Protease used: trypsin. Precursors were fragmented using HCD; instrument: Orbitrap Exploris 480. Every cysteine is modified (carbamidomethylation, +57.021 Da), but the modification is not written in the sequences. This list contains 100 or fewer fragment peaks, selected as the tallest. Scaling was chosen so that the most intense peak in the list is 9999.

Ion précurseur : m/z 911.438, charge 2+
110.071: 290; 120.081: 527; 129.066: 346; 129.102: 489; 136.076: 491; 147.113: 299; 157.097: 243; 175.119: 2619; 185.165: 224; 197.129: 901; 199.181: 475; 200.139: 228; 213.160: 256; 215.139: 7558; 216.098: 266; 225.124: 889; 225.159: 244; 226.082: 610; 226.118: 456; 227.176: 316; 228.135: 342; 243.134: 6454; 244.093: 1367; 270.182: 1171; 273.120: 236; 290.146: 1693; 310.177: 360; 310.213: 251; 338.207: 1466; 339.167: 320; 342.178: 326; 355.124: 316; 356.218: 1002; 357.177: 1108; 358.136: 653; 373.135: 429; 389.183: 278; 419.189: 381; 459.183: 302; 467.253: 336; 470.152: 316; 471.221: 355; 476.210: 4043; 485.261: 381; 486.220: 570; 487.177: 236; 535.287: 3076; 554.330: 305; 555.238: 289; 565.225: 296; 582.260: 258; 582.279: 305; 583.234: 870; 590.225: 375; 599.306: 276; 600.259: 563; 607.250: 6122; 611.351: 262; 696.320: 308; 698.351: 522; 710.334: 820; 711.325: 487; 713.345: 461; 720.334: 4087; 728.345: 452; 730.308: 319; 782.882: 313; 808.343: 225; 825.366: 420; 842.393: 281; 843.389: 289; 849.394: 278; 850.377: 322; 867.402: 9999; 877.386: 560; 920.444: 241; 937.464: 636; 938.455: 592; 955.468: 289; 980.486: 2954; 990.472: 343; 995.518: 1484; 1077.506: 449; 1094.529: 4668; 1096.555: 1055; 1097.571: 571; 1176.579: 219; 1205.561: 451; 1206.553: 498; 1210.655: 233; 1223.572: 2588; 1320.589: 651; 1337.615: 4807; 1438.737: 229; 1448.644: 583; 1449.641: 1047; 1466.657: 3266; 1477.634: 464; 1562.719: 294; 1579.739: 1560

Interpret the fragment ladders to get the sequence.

The precursor has m/z 911.438 and charge 2+, which gives a neutral mass of 1820.861 Da.

In the y series, reading runs from the C-terminus and begins at water plus a proton (19.018):
y1 175.119: +156.101 = R
y2 290.146: +115.027 = D
y3 419.189: +129.043 = E
y4 476.210: +57.021 = G
y5 607.250: +131.040 = M
y6 720.334: +113.084 = L/I
y7 867.402: +147.068 = F
y8 980.486: +113.084 = L/I
y9 1094.529: +114.043 = N
y10 1223.572: +129.043 = E
y11 1337.615: +114.043 = N
y12 1466.657: +129.042 = E
y13 1579.739: +113.082 = L/I
How far from the last y ion to MH+? 242.13 = a gap consistent with E + L/I, or K + N

Series: b; read from: N-terminus; start: a proton (1.007):
b2 243.134: +242.127 = a gap consistent with E + L/I, or K + N
b3 356.218: +113.084 = L/I
b4 485.261: +129.043 = E
b5 599.306: +114.045 = N
b6 728.345: +129.039 = E
b7 842.393: +114.048 = N
b8 955.468: +113.075 = L/I

Combined: (242.127 Da)LENENLFLMGEDR. These steps give only the mass of each gap. Leu and Ile weigh the same, so both are written L.

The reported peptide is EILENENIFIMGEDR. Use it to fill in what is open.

242.127: EI, 242.127 by calculation
The peptide's calculated mass is 1820.861 Da.

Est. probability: 0.99
Fragment annotation: {"120.081": "immonium F", "175.119": "y1+", "199.181": "int IL-CO", "200.139": "int NI-CO", "215.139": "a2+", "216.098": "int EN-CO", "225.124": "b2-H2O+", "226.082": "int EN-H2O", "227.176": "int IL", "228.135": "int NI", "243.134": "b2+", "244.093": "int EN", "273.120": "y2-NH3+", "290.146": "y2+", "338.207": "b3-H2O+", "339.167": "int LEN-H2O", "355.124": "int ENE-H2O", "356.218": "b3+", "357.177": "int LEN", "358.136": "int NEN", "373.135": "int ENE", "419.189": "y3+", "459.183": "y4-NH3+", "467.253": "b4-H2O+", "471.221": "int NENI", "476.210": "y4+", "485.261": "b4+", "486.220": "int LENE", "487.177": "int ENEN", "582.279": "b5-NH3+", "590.225": "y5-NH3+", "599.306": "b5+", "607.250": "y5+", "710.334": "b6-H2O+", "711.325": "b6-NH3+", "720.334": "y6+", "728.345": "b6+", "825.366": "b7-NH3+", "842.393": "b7+", "843.389": "b7+ isotope", "849.394": "y7-H2O+", "850.377": "y7-NH3+", "867.402": "y7+", "937.464": "b8-H2O+", "938.455": "b8-NH3+", "955.468": "b8+", "980.486": "y8+", "1077.506": "y9-NH3+", "1094.529": "y9+", "1205.561": "y10-H2O+", "1206.553": "y10-NH3+", "1223.572": "y10+", "1320.589": "y11-NH3+", "1337.615": "y11+", "1448.644": "y12-H2O+", "1449.641": "y12-NH3+", "1466.657": "y12+", "1562.719": "y13-NH3+", "1579.739": "y13+"}
Probable second peptide in the scan: GVILNNLTPSLYPQYK [z=2] - y1+ 147.113, b2+ 157.097, b3+ 270.182, y2+ 310.177, y4+ 535.287, b6+ 611.351, y5+ 698.351, y8+ 995.518